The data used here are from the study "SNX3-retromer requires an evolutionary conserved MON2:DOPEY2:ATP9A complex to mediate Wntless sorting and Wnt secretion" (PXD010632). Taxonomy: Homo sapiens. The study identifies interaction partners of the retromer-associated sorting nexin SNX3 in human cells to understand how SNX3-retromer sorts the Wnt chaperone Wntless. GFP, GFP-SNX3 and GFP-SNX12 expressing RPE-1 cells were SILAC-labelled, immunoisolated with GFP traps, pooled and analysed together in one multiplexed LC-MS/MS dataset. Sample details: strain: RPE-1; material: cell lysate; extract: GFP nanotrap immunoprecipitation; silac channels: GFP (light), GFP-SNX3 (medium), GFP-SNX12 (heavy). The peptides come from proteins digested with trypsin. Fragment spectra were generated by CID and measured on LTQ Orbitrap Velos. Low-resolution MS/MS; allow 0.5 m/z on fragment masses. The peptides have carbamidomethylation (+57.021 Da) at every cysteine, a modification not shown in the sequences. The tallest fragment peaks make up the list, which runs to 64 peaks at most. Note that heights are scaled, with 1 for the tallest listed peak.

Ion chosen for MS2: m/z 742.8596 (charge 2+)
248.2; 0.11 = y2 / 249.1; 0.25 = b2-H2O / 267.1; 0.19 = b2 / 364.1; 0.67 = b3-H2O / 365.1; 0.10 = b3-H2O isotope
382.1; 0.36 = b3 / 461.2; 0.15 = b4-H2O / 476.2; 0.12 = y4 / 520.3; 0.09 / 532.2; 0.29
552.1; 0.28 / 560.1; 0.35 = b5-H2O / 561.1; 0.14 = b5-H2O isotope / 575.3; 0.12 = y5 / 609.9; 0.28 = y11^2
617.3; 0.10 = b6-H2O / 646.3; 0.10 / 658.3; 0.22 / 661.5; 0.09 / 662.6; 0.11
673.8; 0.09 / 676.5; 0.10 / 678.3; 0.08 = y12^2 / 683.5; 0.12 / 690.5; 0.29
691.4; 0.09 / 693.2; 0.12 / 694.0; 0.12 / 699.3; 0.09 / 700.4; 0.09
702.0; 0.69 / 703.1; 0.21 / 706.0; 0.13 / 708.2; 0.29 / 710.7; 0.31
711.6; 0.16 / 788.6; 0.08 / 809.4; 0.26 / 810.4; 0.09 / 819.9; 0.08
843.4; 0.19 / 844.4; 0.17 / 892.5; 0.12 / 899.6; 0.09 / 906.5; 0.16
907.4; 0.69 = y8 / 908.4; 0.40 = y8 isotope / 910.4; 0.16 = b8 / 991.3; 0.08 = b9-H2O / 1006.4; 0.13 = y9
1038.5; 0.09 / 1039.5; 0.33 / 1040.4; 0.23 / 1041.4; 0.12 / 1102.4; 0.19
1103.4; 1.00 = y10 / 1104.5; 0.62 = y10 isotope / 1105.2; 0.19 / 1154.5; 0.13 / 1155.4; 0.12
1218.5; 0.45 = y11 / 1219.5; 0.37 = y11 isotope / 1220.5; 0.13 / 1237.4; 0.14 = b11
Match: EHDPVGQM(+15.99)VNNPK(+4.03) [near certain, 99%]
Theoretical neutral mass: 1483.7027 Da
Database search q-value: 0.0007
Source protein: Exportin-2 (CSE1L, P55060)
Location: 913-925
Species: Homo sapiens
Measured neutral mass: 1483.705 Da
Stretches of unproven order: G6-M8, P12-K13